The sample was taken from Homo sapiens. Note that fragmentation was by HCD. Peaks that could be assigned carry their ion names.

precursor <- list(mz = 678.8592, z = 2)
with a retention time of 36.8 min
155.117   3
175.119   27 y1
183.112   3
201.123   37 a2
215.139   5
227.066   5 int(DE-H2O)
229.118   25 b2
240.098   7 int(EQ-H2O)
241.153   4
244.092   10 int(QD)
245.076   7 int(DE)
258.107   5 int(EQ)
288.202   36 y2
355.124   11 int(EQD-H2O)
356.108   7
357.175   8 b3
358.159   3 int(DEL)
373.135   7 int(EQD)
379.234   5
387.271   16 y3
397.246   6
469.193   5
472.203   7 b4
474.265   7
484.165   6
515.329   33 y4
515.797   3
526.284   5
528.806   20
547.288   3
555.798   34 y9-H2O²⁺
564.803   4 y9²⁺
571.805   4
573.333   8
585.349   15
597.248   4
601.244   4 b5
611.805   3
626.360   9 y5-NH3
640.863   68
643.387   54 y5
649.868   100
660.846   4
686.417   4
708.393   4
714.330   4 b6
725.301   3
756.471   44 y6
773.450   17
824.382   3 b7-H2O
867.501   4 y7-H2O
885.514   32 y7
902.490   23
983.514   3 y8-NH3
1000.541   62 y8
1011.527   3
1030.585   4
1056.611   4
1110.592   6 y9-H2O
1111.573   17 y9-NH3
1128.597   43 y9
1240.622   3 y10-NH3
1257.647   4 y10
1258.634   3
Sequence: VEQDELQQVIR (99%)
Modifications: none; Chemical formula: C57H97N17O21; Calculated monoisotopic mass: 1355.7045 Da; Cleavages seen: 10 of 10; Organism: Homo sapiens; Measured neutral mass: 1355.704 Da; Order not fixed by the main ion series: none